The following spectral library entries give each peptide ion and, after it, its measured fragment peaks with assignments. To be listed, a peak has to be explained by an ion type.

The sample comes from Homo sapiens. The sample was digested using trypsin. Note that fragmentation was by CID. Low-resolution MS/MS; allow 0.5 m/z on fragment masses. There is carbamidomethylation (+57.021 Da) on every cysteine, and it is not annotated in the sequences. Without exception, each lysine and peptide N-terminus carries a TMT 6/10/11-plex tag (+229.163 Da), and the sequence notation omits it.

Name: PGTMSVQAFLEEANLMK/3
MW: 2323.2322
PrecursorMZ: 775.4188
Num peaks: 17
376.3 19 y1
377.4 3 y1 13C
507.3 37 y2
508.4 9 y2 13C
575.0 8 b9 2+
620.3 4 y3
621.3 2 y3 13C
631.3 4 b10 2+
734.3 8 y4
735.3 4 y4 13C
805.3 2 y5
909.9 100 b15 2+
934.4 2 y6
1001.4 3 b8
1002.4 2 b8 13C
1148.5 3 b9
1261.6 2 b10
Probability: 99%

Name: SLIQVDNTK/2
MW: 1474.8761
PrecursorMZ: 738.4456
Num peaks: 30
317.3 14 b1
376.3 29 y1
377.2 7 y1 13C
402.3 14 a2
412.3 5 b2-H2O
430.3 39 b2
477.3 12 y2
515.3 10 a3
543.3 35 b3
544.3 7 b3 13C
573.2 9 y3-H2O
591.3 86 y3
592.3 8 y3 13C
671.3 38 b4
672.3 8 b4 13C
706.5 97 y4
729.6 100 precursor-H2O 2+
770.3 19 b5
805.2 23 y5
806.1 6 y5 13C
885.4 60 b6
886.5 11 b6 13C
915.4 6 y6-H2O
916.3 11 y6-NH3
933.4 36 y6
999.4 7 b7
1046.5 19 y7
1047.6 5 y7 13C
1100.6 7 b8
1159.7 11 y8
Probability: 99%

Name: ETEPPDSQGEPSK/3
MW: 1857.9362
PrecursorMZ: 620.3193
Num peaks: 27
280.8 22 y3 2+
331.2 7 a1
345.3 3 y4 2+
359.2 16 b1
376.3 9 y1
463.3 9 y2
464.3 3 y2 13C
481.1 23 y7 2+
557.3 4 b8 2+
560.3 100 y3
561.4 14 y3 13C
571.2 3 b3-H2O
585.9 12 b9 2+
587.4 3 y9 2+
589.2 57 b3
635.9 6 y10 2+
641.4 8 b10-H2O 2+
650.4 21 b10 2+
668.3 11 b4-H2O
671.3 31 y4-H2O
689.5 2 y4
742.3 57 b12 2+
746.2 7 y5
898.3 8 b6
985.5 3 b7
1299.6 7 b10
1300.5 4 b10 13C
Probability: 99%